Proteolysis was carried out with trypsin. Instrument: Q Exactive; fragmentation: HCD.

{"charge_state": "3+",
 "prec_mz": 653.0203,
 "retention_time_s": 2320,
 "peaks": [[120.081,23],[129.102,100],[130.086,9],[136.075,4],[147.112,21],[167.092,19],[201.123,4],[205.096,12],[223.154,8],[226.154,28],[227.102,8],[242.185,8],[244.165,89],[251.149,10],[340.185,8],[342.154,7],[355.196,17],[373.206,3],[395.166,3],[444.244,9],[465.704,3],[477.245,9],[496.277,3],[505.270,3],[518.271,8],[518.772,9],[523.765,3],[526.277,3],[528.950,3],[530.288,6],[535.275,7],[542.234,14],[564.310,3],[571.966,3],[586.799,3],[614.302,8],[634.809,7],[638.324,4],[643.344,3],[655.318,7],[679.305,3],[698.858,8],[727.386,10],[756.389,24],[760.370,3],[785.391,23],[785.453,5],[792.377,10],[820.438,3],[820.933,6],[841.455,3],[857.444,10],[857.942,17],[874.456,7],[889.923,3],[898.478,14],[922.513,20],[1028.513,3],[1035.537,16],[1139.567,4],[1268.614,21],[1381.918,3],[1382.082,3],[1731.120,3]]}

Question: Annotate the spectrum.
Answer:
F immonium 120.081
y1-H2O 129.102
y1-NH3 130.086
y1 147.112
b2 205.096
internal-IH-CO 223.154
y2-H2O 226.154
internal-PE 227.102
internal-IK 242.185
y2 244.165
internal-IH 251.149
internal-PEI 340.185
internal-FH[+57.0215] 342.154
y3-H2O 355.196
y3 373.206
internal-H[+57.0215]AE 395.166
y4 444.244
internal-PEIH 477.245
y8++ 518.271
y8++ iso1 518.772
internal-IFH[+57.0215]A 526.277
b9++ 530.288
internal-HHIF 535.275
internal-FH[+57.0215]AE 542.234
y9++ 586.799
internal-PEIHH 614.302
y5 638.324
y10++ 643.344
y11-H2O++ 698.858
internal-PEIHHI 727.386
y12++ 756.389
y6 785.391
b7 785.453
y13++ 820.438
y13++ iso1 820.933
b14++ 857.444
b14++ iso1 857.942
y7 898.478
b8 922.513
y8 1035.537

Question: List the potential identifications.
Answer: FGIKPEIHHIFH[+57.0215]AEPK - 90%

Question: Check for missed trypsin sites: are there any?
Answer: Zero.

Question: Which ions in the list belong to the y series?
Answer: y1, y2, y3, y4, y5, y6, y7, y8, y9, y10, y12 and y13.

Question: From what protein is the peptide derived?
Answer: Dolichyl-diphosphooligosaccharide--protein glycosyltransferase subunit SWP1 (SWP1, Q02795), residues 174 to 189.